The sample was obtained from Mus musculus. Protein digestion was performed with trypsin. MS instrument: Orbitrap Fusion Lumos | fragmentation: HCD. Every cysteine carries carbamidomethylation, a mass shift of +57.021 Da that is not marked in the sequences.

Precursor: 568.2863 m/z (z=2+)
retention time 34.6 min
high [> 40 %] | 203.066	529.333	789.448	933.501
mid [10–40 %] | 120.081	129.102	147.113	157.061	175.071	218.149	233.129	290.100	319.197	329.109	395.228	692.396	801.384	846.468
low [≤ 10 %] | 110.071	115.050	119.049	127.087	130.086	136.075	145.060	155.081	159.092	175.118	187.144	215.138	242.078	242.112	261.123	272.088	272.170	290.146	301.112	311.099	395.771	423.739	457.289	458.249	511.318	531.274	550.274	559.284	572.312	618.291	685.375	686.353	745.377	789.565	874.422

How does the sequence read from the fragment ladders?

With m/z 568.2863 and charge 2+, the precursor has a neutral mass of 1134.558 Da.

In the y series, reading runs from the C-terminus and begins at water plus a proton (19.018):
y1 147.113: +128.095 = K
y2 218.149: +71.036 = A
y3 319.197: +101.048 = T
y5 529.333: +210.136 = maybe L/I + P; order not shown
y6 692.396: +163.063 = Y
y7 789.448: +97.052 = P
y8 846.468: +57.020 = G
y9 933.501: +87.033 = S
Delta (MH+ - last y): 202.06 = maybe A + M, or D + S; order not shown

b series, reading in from the N-terminus, initial value a proton (1.007):
b2 203.066: +202.059 = maybe A + M, or D + S; order not shown
b3 290.100: +87.034 = S

Partial sequence: [202.059]SGPY[210.136]TAK.

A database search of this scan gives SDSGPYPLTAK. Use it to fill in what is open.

202.059 = SD (calculated 202.059)
210.136 = PL (calculated 210.137)
Whole peptide: calculated 1134.556 Da, measured 1134.558.

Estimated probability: 99%
Ions assigned:
y1	147.113
y2	218.149
y3	319.197
y5	529.333
y6	692.396
y7	789.448
y7++	395.228
y8	846.468
y8++	423.739
y9	933.501
b2	203.066
b3	290.100
y1-H2O	129.102
y1-NH3	130.086
y5-H2O	511.318
y9-H2O++	458.249
b3-H2O	272.088
b4-H2O	329.109
a2	175.071
GP-CO internal	127.087
SG internal	145.060
GP internal	155.081
LT-CO internal	187.144
LT internal	215.138
PY-CO internal	233.129
SGP internal	242.112
PY internal	261.123
imm Y	136.075